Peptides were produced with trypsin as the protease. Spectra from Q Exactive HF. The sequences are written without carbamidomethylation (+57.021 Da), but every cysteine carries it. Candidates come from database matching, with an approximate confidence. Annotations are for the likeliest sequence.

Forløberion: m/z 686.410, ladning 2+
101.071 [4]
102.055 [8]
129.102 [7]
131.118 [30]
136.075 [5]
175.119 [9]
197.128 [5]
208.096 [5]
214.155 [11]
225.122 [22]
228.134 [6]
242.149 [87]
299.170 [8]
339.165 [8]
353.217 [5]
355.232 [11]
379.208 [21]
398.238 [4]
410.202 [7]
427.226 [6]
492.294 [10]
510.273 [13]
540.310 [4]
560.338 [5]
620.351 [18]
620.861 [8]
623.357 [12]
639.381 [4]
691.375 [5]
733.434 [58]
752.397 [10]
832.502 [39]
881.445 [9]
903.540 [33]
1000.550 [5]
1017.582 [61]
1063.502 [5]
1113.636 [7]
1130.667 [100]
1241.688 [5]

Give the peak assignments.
[(1130.67, "y10"), (242.15, "b2"), (1017.58, "y9"), (733.43, "y6"), (832.50, "y7"), (903.54, "y8"), (225.12, "b2-NH3"), (379.21, "y3"), (620.35, "y5"), (214.16, "a2"), (355.23, "b3"), (492.29, "y4"), (175.12, "y1"), (299.17, "internal LNA"), (1113.64, "y10-NH3"), (228.13, "internal LN"), (427.23, "internal QLNA"), (1241.69, "y11-NH3"), (1000.55, "y9-NH3"), (639.38, "b6"), (101.07, "imm(Q)"), (398.24, "internal LNAV"), (540.31, "b5")]

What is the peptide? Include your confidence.
#1 IQLNAVLQIGFR (0.99)

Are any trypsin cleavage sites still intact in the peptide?
No missed sites.

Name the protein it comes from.
Spore peptidoglycan hydrolase (BATR1942_18690, A0ABN3ZFU9), residues 76 to 87.